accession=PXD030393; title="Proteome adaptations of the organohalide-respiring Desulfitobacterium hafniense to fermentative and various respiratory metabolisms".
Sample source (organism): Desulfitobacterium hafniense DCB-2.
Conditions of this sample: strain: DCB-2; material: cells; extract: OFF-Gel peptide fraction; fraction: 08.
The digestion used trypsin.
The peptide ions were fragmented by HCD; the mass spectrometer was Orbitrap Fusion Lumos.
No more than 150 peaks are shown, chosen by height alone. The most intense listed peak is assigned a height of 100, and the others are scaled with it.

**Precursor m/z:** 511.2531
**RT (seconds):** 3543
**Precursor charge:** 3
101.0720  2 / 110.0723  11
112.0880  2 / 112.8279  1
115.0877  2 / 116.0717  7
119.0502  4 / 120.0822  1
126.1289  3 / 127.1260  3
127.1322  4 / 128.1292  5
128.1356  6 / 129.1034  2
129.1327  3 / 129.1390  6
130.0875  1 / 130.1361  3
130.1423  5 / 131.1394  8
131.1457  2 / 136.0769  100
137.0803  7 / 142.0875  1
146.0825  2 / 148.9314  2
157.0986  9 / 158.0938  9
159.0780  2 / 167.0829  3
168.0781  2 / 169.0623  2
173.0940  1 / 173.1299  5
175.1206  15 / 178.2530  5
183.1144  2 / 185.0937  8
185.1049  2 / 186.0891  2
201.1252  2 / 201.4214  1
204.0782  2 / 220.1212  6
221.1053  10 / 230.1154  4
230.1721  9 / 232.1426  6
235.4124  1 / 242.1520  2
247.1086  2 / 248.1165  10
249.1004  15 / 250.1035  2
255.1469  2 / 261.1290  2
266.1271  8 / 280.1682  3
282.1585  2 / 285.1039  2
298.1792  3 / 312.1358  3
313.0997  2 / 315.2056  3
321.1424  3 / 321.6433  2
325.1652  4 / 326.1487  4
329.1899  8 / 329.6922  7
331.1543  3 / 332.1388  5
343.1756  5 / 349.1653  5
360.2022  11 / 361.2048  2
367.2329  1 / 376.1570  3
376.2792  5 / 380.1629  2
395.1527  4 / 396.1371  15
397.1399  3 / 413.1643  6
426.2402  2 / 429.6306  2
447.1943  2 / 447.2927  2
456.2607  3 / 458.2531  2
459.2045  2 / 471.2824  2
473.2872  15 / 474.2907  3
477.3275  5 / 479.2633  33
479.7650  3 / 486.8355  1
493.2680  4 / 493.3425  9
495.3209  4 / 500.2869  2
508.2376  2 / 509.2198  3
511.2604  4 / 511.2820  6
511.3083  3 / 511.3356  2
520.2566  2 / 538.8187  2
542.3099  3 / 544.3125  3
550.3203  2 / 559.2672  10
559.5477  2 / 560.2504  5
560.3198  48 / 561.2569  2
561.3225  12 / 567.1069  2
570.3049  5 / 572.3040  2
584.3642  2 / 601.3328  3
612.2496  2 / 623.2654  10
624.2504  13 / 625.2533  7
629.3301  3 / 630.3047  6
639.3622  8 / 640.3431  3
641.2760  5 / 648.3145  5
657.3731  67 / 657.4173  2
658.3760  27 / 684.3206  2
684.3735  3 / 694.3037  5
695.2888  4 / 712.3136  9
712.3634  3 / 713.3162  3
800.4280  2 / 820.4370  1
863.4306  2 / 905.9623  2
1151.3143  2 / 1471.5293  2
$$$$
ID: QHM(+15.99)LDAYPSLQGR 99%
Theoretical neutral mass: 1530.7249 Da
Error: +8.2 ppm
Explained intensity: 70%
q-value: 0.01
Source protein: Pyridoxamine 5'-phosphate oxidase-related FMN-binding (Dhaf_2119, B8FS17)
Position in protein: 87-99
Neutral mass: 1530.737 Da
Order not shown by the fragments: Q1-H2, L4-D5
Annotation:
101.0720 → a1
110.0723 → imm H
112.0880 → imm R-NH3
126.1289 → reporter ion
127.1260 → reporter ion
127.1322 → reporter ion
128.1292 → reporter ion
128.1356 → reporter ion
129.1327 → reporter ion
129.1390 → reporter ion
130.1361 → reporter ion
130.1423 → reporter ion
131.1394 → reporter ion
131.1457 → reporter ion
136.0769 → imm Y
137.0803 → imm Y 13C
157.0986 → internal PS-CO
158.0938 → y1-NH3
167.0829 → internal PS-H2O
173.1299 → internal SL-CO
175.1206 → y1
183.1144 → internal SL-H2O
185.0937 → internal PS
186.0891 → internal QG
201.1252 → internal SL
232.1426 → y2
242.1520 → internal LQ
248.1165 → b2-H2O
249.1004 → b2-NH3
250.1035 → b2-NH3 13C
261.1290 → internal M(+15.99)L
266.1271 → b2
280.1682 → internal PSL-H2O
285.1039 → internal HM(+15.99)
298.1792 → internal PSL
312.1358 → b5-H2O²⁺
321.1424 → b5²⁺
321.6433 → b5²⁺ 13C
329.1899 → y6²⁺
343.1756 → y3-NH3
349.1653 → b3-CH4SO
360.2022 → y3
361.2048 → y3 13C
376.1570 → internal M(+15.99)LD
395.1527 → b3-H2O
396.1371 → b3-NH3
397.1399 → b3-NH3 13C
413.1643 → b3
426.2402 → internal PSLQ
447.1943 → internal M(+15.99)LDA
456.2607 → y4-NH3
473.2872 → y4
474.2907 → y4 13C
508.2376 → b4-H2O
509.2198 → b4-NH3
542.3099 → y5-H2O
560.3198 → y5
561.3225 → y5 13C
623.2654 → b5-H2O
624.2504 → b5-NH3
625.2533 → b5-NH3 13C
639.3622 → y6-H2O
640.3431 → y6-NH3
641.2760 → b5
648.3145 → b6-CH4SO
657.3731 → y6
658.3760 → y6 13C
684.3206 → a6
694.3037 → b6-H2O
695.2888 → b6-NH3
712.3136 → b6
713.3162 → b6 13C
820.4370 → y7